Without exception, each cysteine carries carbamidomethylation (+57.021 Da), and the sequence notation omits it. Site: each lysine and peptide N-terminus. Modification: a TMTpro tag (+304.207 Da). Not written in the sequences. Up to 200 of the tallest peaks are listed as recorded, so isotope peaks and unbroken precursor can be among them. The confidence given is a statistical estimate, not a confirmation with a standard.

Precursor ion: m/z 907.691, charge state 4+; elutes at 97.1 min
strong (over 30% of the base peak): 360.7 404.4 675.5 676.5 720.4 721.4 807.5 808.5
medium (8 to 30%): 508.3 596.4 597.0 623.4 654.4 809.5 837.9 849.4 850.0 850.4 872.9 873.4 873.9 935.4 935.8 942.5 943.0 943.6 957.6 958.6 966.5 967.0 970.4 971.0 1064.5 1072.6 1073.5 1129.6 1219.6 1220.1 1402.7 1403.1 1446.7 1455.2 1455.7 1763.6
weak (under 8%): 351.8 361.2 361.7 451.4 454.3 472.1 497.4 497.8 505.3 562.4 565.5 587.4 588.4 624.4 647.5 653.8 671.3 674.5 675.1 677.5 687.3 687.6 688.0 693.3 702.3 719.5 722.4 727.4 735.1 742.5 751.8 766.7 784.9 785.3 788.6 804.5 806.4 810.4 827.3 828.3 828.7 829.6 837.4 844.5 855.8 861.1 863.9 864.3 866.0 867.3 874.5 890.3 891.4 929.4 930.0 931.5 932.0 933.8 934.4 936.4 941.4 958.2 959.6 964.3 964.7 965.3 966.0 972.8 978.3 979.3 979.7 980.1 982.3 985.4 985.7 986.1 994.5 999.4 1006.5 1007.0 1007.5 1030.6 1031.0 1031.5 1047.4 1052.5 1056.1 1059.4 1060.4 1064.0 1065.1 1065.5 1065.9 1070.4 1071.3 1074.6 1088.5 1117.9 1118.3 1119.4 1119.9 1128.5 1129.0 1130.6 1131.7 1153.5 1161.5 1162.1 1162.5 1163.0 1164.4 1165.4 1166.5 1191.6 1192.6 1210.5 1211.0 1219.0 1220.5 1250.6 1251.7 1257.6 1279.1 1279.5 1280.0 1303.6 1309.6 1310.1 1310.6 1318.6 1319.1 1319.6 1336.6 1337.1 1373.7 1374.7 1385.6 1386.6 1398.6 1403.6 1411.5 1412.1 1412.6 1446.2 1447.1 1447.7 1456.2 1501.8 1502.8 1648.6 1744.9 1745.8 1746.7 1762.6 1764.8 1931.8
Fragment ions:
  451.4 y(1) +K
  508.3 y(2) +G
  623.4 y(3) +D
  720.4 y(4) +P
  360.7 y(4)(2+)
  807.5 y(5) +S
  1191.6 y(8) +PTW
  596.4 y(8)(2+)
  849.4 y(12)(2+)
  942.5 y(13)(2+) +W
  505.3 b(2) +VT
  562.4 b(3) +G
  675.5 b(4) +L
  829.6 b(6) +PG
  957.6 b(7) +Q
  1072.6 b(8) +D
  1129.6 b(9) +G
  1373.7 b(11) +PF
  1501.8 b(12) +Q
  837.9 b(14)(2+) +DG
  1744.9 b(15) +A
  873.4 b(15)(2+)
  966.5 b(16)(2+) +W
  404.4 b(1) or y(5)(2+)
  624.4 y(3)+i
  676.5 b(4)+i
  721.4 y(4)+i
  808.5 y(5)+i
  1073.5 b(8)+i
  1130.6 b(9)+i
  1192.6 y(8)+i
  1374.7 b(11)+i
  1502.8 b(12)+i
Rank 1: VTGLPGQDGPFQDGAWEDFDPTWSPDGK (prob. 0.99)
Modifications: only the fixed ones
Formula: C152[13C]14H237N35[15N]4O52
Calculated mass: 3626.7451 Da
Bonds covered: 18 of 27
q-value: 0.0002
Protein's organism: Streptomyces formicae
Precursor neutral mass: 3626.735 Da
Order not fixed by the main ion series: V1-T2, P5-G6, P10-F11, D13-G14, E17-D20, P21-W23

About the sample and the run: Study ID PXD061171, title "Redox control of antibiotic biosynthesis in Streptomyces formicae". The sample derives from Streptomyces formicae. Conditions of this sample: material: whole-cell biomass; medium: SFM agar; time: 5 days growth. Proteins were subjected to digestion with trypsin. The peptide ions were fragmented by CID; the mass spectrometer was Orbitrap Eclipse. Expect fragment mass errors of up to 0.5 m/z.